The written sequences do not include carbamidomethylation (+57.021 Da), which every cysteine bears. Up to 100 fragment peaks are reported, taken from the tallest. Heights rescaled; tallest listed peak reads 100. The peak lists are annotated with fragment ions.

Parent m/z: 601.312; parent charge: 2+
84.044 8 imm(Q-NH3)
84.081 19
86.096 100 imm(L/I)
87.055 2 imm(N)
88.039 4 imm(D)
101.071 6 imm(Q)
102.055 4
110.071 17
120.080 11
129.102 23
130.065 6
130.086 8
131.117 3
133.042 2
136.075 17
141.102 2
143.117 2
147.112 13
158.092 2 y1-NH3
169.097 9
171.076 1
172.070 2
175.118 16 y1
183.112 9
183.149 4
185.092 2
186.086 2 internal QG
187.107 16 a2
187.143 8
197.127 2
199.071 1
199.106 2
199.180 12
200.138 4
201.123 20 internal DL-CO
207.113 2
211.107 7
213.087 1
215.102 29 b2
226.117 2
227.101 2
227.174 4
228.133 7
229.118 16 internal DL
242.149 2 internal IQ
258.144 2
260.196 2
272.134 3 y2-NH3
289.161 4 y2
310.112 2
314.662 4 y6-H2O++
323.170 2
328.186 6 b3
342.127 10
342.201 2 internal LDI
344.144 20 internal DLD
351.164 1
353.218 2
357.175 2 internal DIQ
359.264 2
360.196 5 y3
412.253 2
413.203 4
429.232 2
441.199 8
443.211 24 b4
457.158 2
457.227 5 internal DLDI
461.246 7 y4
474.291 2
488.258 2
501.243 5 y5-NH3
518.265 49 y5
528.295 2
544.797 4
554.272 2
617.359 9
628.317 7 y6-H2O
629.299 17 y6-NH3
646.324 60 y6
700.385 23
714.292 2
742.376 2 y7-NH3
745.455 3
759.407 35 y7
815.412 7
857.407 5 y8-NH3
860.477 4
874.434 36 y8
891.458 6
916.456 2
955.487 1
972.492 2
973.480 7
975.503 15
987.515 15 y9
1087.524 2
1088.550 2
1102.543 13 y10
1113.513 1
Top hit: VDLDIQGTANR
Probability correct: 99%
Mods: none
Molecular formula: C49H84N16O19
Calculated monoisotopic mass: 1200.6099 Da
Share of listed intensity explained: 62%
Bond coverage: 10 of 10
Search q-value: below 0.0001
Source protein: Amine oxidase (MEDL_41478, A0A8S3TAR4)
Residues: 408-418
Organism: Mytilus edulis
Measured neutral mass: 1200.609 Da
Order not shown by the fragments: none

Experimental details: Sample source (organism): Mytilus edulis. Sample conditions: material: digestive gland mitochondria; extract: phosphoprotein enrichment; treatment: normoxic control. For digestion, trypsin was used. Instrument: Q Exactive.